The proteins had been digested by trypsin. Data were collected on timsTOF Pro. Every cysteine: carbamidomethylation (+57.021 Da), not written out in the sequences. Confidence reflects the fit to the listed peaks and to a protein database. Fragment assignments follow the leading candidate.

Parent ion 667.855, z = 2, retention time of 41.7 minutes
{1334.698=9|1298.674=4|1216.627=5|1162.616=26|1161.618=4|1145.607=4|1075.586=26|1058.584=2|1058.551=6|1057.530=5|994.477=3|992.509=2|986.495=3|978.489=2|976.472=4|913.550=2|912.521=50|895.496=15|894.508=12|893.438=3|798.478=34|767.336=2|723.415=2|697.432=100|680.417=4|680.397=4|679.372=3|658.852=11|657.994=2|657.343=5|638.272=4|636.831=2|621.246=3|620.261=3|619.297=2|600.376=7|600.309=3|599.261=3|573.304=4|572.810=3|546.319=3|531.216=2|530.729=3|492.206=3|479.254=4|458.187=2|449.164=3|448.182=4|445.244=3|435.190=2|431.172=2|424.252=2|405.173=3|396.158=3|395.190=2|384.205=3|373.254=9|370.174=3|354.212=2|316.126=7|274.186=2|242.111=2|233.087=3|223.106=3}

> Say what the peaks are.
[(274.19, "y2+"), (373.25, "y3+"), (600.38, "y5+"), (697.43, "y6+"), (798.48, "y7+"), (912.52, "y8+"), (1075.59, "y9+"), (1162.62, "y10+"), (638.27, "b6+"), (894.51, "y8-H2O+"), (895.50, "y8-NH3+"), (1058.55, "y9-NH3+"), (572.81, "y10-H2O++"), (573.30, "y10-NH3++"), (1216.63, "y11-NH3+"), (242.11, "b3-H2O+"), (405.17, "b4-H2O+"), (620.26, "b6-H2O+"), (621.25, "b6-NH3+"), (658.85, "prec-H2O++"), (1334.70, "prec+"), (424.25, "int. PNLV")]

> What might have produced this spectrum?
{"TASYNTPNLVVR": "confident"}